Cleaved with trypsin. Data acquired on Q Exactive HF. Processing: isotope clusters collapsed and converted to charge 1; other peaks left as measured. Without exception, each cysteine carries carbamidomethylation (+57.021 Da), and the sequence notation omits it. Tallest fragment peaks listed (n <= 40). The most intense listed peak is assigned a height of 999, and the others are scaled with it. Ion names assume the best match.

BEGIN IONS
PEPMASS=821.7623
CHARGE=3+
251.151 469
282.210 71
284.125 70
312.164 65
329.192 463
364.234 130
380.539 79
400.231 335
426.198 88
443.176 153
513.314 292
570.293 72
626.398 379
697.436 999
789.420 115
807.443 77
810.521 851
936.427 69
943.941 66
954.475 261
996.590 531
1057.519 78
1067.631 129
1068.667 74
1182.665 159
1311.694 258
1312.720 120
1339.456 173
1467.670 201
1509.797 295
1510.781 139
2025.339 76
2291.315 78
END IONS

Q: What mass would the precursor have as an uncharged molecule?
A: It is 2462.265 Da, since (m/z − 1.00728) × 3 gives that value.

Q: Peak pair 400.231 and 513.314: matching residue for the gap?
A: The separation is 113.083, consistent with leucine or isoleucine (L/I) at residue mass 113.084.

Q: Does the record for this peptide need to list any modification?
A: Yes. On the peptide: oxidation on M9.

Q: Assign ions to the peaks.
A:
- 697.436: y7
- 810.521: y8
- 996.590: y9
- 251.151: b2
- 329.192: y3
- 626.398: y6
- 400.231: y4
- 1509.797: y14
- 513.314: y5
- 954.475: b9
- 1311.694: y12
- 1467.670: b14
- 1182.665: y11
- 443.176: internal PTED
- 364.234: b3
- 1067.631: y10
- 789.420: b8-H2O
- 807.443: b8
- 312.164: y3-NH3

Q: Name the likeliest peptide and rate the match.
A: LHLSPSATM(ox)PTEDAWLALLAGPR (secure, 99%)